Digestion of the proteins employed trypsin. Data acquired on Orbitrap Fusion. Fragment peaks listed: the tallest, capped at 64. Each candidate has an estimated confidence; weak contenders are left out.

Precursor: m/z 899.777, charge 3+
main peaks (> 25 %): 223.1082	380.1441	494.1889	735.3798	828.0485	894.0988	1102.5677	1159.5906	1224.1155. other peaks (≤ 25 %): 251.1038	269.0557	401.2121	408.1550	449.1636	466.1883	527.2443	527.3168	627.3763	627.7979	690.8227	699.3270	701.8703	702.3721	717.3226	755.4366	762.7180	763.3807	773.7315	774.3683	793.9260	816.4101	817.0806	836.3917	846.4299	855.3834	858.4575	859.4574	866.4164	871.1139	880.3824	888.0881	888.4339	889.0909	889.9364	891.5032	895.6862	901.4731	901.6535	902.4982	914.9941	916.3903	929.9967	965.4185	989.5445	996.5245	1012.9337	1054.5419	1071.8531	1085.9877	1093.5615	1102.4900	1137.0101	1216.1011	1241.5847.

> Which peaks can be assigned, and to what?
y3+ = 401.2121 | y5+ = 627.3763 | y6+ = 755.4366 | y7+ = 902.4982 | y8+ = 989.5445 | y11++ = 701.8703 | y13++ = 793.9260 | y14++ = 858.4575 | y15++ = 914.9941 | y16++ = 996.5245 | y18++ = 1102.5677 | y19++ = 1159.5906 | y20++ = 1224.1155 | y20+++ = 816.4101 | b2+ = 251.1038 | b3+ = 380.1441 | b4+ = 494.1889 | y18-H2O++ = 1093.5615 | a2+ = 223.1082 | a4+ = 466.1883 | prec-NH3+++ = 894.0988

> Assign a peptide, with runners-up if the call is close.
  SYENPDYIEALHLYSFQLLPER, 99%